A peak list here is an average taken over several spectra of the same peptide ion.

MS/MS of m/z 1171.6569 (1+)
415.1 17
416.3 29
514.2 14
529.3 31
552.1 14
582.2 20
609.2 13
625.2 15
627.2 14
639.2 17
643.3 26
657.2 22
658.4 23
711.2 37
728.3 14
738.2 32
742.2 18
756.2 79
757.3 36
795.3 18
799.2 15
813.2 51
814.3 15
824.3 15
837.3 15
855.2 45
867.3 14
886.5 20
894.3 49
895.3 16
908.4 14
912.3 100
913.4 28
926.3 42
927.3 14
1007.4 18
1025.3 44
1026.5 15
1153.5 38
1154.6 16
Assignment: VGEEVEIVGIK (prob. 99%)
Elemental formula: C52H90N12O18; Calculated mass: 1170.6496 Da; Bond coverage: 8 of 10; Order not fixed by the main ion series: V1-E3
Annotation:
415.1	b(4)
416.3	y(4)
514.2	b(5)
529.3	y(5)
625.2	b(6)-H2O
643.3	b(6)
658.4	y(6)
728.3	a(7)
738.2	b(7)-H2O
756.2	b(7)
837.3	b(8)-H2O
855.2	b(8)
886.5	y(8)
894.3	b(9)-H2O
895.3	b(9)-H2O iso1
912.3	b(9)
913.4	b(9) iso1
1007.4	b(10)-H2O
1025.3	b(10)
1026.5	b(10) iso1
1153.5	p-H2O

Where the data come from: Sample origin: Escherichia coli. Fragmented using CID. The fragment scans are low resolution (about ±0.5 m/z).